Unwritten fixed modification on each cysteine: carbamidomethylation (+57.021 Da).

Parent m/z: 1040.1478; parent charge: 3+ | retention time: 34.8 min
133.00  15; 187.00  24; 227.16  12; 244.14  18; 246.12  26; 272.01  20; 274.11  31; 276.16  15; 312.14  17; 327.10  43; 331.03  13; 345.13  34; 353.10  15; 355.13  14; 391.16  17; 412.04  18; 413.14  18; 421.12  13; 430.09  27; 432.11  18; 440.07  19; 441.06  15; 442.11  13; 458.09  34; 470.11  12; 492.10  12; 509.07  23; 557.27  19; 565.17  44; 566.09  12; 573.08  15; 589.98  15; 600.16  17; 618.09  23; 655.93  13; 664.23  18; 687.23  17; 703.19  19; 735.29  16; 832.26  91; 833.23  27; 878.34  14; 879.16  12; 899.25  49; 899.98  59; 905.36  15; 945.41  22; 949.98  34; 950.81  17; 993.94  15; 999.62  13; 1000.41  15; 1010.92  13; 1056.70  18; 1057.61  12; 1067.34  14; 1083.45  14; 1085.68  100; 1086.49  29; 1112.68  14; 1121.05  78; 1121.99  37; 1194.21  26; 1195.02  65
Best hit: GETGICIFAGDVTPVDIMCHLPAVCEEK
Reliability: 99%
Mass error: -2.0 ppm
Intensity explained: 50%
Fragment assignments: b2 187.00, y2 276.16, b4-H2O 327.10, b4 345.13, b5 458.09, y4 565.17, y4 M+1 566.09, b6-H2O or y15^3 600.16, b6 618.09, y5 664.23, y11^2 687.23, y6 735.29, y7 832.26, y7 M+1 833.23, b8 878.34, y15^2 899.25, y8 945.41, y16^2 949.98, y17^2 999.62, y19^2 1085.68, y20^2 1121.05, y21^2 1195.02

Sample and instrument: Species listed for the study: Drosophila melanogaster and Homo sapiens. Experimental condition: strain: S2. Enzyme used for proteolysis: trypsin. The peptides were measured on Orbitrap Fusion. Fragment m/z values are accurate only to about 0.5.